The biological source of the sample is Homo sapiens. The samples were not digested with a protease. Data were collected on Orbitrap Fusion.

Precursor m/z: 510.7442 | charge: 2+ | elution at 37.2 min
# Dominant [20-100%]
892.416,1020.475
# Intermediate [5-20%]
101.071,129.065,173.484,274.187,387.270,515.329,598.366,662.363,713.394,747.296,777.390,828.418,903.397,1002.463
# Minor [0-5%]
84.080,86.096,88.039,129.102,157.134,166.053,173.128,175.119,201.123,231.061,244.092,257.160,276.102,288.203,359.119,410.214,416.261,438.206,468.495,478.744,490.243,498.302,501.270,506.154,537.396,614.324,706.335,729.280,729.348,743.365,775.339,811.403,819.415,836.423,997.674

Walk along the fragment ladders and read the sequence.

The neutral mass calculated from the precursor m/z 510.7442 and charge 2+ is 1019.474 Da.

y ladder (C-terminus first), start = water + proton (19.018):
y2 274.187: +255.169 = possibly R + V
y3 387.270: +113.083 = L/I
y4 515.329: +128.059 = Q
y5 662.363: +147.034 = M(+15.99)
y6 777.390: +115.027 = D
y7 892.416: +115.026 = D
How far from the last y ion to MH+? 128.07 = possibly Q, or A + G

Starting from a proton (1.007), the b series reads from the N-terminus:
b 129.065: +128.058 = possibly Q, or A + G
b 244.092: +115.027 = D
b 359.119: +115.027 = D
b 506.154: +147.035 = M(+15.99)
b 747.296: +241.142 = possibly L/I + Q
b 903.397: +156.101 = R
Whole peptide (MH+, less water) minus the last b ion: 99.07 = V

The steps fix <gap 128.058>DDM[Oxidation]QLRV, where a mass stands for residues that they leave open. L = Leu or Ile.

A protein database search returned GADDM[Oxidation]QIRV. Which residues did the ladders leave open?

Gap 128.058 -> GA (128.059)
Whole peptide: calculated 1019.471 Da, measured 1019.474.

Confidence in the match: 99%
Identified fragments: 1020.475 prec; 892.416 y7; 274.187 y2; 903.397 b8; 101.071 a2; 828.418 y7-CH4SO; 515.329 y4; 777.390 y6; 747.296 b7; 598.366 y5-CH4SO; 387.270 y3; 129.065 b2; 662.363 y5; 713.394 y6-CH4SO; 86.096 immonium L/I; 498.302 y4-NH3; 506.154 b5; 244.092 b3; 729.280 b7-H2O; 88.039 immonium D; 257.160 y2-NH3; 231.061 internal-DD; 359.119 b4; 478.744 prec-CH4SO^2; 276.102 internal-M[Oxidation]Q